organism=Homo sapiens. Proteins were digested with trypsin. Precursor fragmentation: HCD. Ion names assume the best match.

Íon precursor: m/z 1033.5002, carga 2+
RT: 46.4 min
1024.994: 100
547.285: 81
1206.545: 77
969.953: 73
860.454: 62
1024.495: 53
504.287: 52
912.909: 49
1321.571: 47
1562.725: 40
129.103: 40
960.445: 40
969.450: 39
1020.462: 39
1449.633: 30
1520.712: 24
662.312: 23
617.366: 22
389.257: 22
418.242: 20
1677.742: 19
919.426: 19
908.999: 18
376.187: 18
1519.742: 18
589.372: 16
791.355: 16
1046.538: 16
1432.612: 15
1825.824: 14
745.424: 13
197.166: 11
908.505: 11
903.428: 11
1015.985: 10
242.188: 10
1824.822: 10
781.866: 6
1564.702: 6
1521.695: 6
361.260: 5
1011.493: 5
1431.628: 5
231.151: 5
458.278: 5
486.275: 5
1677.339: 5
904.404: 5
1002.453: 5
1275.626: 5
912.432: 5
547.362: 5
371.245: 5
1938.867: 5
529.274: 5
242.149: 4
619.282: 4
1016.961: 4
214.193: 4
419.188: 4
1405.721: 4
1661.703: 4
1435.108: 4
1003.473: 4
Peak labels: y1-H2O = 129.103 | a2 = 214.193 | LQ internal = 242.149 | b2 = 242.188 | a3 = 361.260 | b3-H2O = 371.245 | IFD internal = 376.187 | b3 = 389.257 | y3 = 418.242 | b4-H2O = 486.275 | b4 = 504.287 | y4-H2O = 529.274 | y4 = 547.285 | a5 = 589.372 | b5 = 617.366 | y5 = 662.312 | b6 = 745.424 | y12²⁺ = 781.866 | y6 = 791.355 | b7 = 860.454 | y14-NH3²⁺ = 904.404 | y14²⁺ = 912.909 | y7 = 919.426 | b15²⁺ = 960.445 | y15²⁺ = 969.450 | y15²⁺ iso1 = 969.953 | y8-H2O = 1002.453 | y8 = 1020.462 | prec-H2O²⁺ = 1024.495 | prec-NH3²⁺ = 1024.994 | b8 = 1046.538 | y9 = 1206.545 | b10 = 1275.626 | y10 = 1321.571 | y11-H2O = 1431.628 | y11-NH3 = 1432.612 | y11 = 1449.633 | y12 = 1562.725 | y13 = 1677.742 | y14 = 1824.822 | y14 iso1 = 1825.824
Peptide call: KIFDLQDWTQEDERDK (prob. 0.99)
Mods: none | Elemental formula: C90H136N24O32 | Species: Homo sapiens